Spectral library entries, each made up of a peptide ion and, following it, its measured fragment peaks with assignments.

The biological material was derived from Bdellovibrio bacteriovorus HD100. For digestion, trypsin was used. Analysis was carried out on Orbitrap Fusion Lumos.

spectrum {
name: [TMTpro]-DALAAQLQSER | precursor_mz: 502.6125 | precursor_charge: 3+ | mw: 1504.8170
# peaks
200.103 : 941 AQ internal | 226.817 : 2136 | 226.832 : 395 | 230.170 : 898 |
239.095 : 474 | 242.150 : 450 QL internal | 243.161 : 542 | 257.158 : 1195 |
276.166 : 623 | 299.061 : 3542 | 305.214 : 2253 intact tag | 323.225 : 5044 |
338.203 : 1360 | 344.976 : 1406 | 364.253 : 1263 | 371.696 : 1146 y6-H2O++ |
376.251 : 2014 | 382.741 : 2732 | 382.993 : 1158 | 391.193 : 2388 y3 |
411.013 : 751 | 415.036 : 1237 | 419.258 : 1647 | 420.240 : 3420 b1 |
423.200 : 953 | 451.319 : 1937 | 463.283 : 1131 a2 | 490.292 : 908 |
491.278 : 9897 b2 | 513.310 : 1048 | 519.251 : 4336 y4 | 533.301 : 1683 |
544.283 : 1473 | 574.315 : 1002 | 576.367 : 1454 a3 | 591.320 : 1191 |
592.326 : 2201 | 603.364 : 610 | 604.362 : 10000 b3 | 615.301 : 606 |
632.335 : 6216 y5 | 645.331 : 754 | 675.398 : 8545 b4 | 681.388 : 967 |
742.386 : 385 y6-H2O | 743.365 : 2198 y6-NH3 | 746.436 : 1842 b5 | 748.416 : 567 |
760.394 : 3469 y6 | 776.371 : 699 | 796.392 : 645 | 831.431 : 2345 y7 |
842.544 : 228 | 843.531 : 370 | 874.493 : 787 b6 | 885.438 : 449 y8-NH3 |
902.466 : 1205 y8 | 1155.954 : 278 | 1183.684 : 239 | 1185.654 : 280 |
1236.869 : 226 | 1316.246 : 203 | 1463.336 : 191
}
Assignment confidence: firm, 99%

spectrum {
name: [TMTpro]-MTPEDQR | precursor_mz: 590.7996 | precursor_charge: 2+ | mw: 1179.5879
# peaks
226.822 : 2893 | 230.170 : 778 | 243.346 : 252 | 257.161 : 378 |
267.156 : 252 | 268.140 : 349 | 269.124 : 481 | 274.187 : 367 |
285.166 : 494 y2-H2O | 286.151 : 1014 y2-NH3 | 303.177 : 10000 y2 | 305.215 : 888 intact tag |
323.222 : 230 | 342.129 : 233 PED internal | 358.209 : 300 | 376.288 : 416 |
404.282 : 1007 | 408.262 : 369 a1 | 418.205 : 473 y3 | 436.256 : 1478 b1 |
444.742 : 326 | 480.775 : 248 | 491.318 : 331 | 493.272 : 329 |
537.303 : 1635 b2 | 558.378 : 357 | 558.877 : 2002 | 560.315 : 1279 |
582.325 : 336 | 584.266 : 401 | 620.357 : 652 | 627.273 : 352 y5-NH3 |
637.902 : 241 | 644.300 : 708 y5 | 678.383 : 531 | 745.276 : 267 |
745.355 : 361 y6 | 760.367 : 271 | 763.398 : 570 b4 | 776.390 : 532 |
777.392 : 636 | 790.709 : 220 | 805.436 : 710 | 807.428 : 276 |
876.463 : 345 | 878.422 : 2571 b5 | 889.476 : 536 | 906.484 : 451 |
907.487 : 748 | 947.145 : 247 | 947.496 : 327 | 948.484 : 252 |
950.505 : 252 | 951.509 : 468 | 960.630 : 348 | 962.628 : 716 |
975.513 : 361 | 1002.509 : 1548 | 1018.530 : 1924 | 1019.539 : 8919 |
1021.439 : 1072 | 1022.468 : 1149 | 1023.552 : 3772 | 1025.559 : 6412
}
Assignment confidence: good, 90%

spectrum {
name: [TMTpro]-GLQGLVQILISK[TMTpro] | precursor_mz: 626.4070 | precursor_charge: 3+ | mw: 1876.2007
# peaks
214.154 : 608 LQ-CO internal | 226.081 : 729 | 226.816 : 1321 | 228.133 : 1837 VQ internal |
230.169 : 887 | 239.093 : 936 | 241.090 : 686 | 242.149 : 625 LQ internal |
244.092 : 1080 | 299.060 : 707 | 302.191 : 649 | 305.213 : 1113 intact tag |
330.702 : 2942 | 355.068 : 1057 | 356.070 : 1186 | 373.247 : 964 |
387.244 : 5142 | 418.296 : 1703 | 434.253 : 247 | 436.778 : 3328 |
451.318 : 9600 y1 | 475.319 : 1051 b2 | 538.349 : 9863 y2 | 547.339 : 889 |
557.348 : 1070 | 565.365 : 664 | 575.827 : 664 | 598.386 : 1115 |
603.375 : 1456 b3 | 614.381 : 5479 | 651.433 : 5864 y3 | 660.397 : 9775 b4 |
680.391 : 6377 | 727.462 : 941 | 745.492 : 1138 | 764.517 : 3374 y4 |
773.480 : 10000 b5 | 793.474 : 4790 | 794.477 : 5552 | 844.559 : 264 a6 |
845.552 : 268 | 857.510 : 210 | 872.548 : 4746 b6 | 877.599 : 735 y5 |
889.573 : 308 | 906.557 : 1222 | 907.561 : 1378 | 940.433 : 181 |
959.547 : 716 | 970.541 : 272 | 971.549 : 343 | 1000.607 : 3333 b7 |
1004.296 : 159 | 1020.598 : 211 | 1021.596 : 266 | 1113.692 : 381 b8 |
1149.646 : 179 | 1150.644 : 412 | 1155.738 : 174
}
Assignment confidence: firm, 98%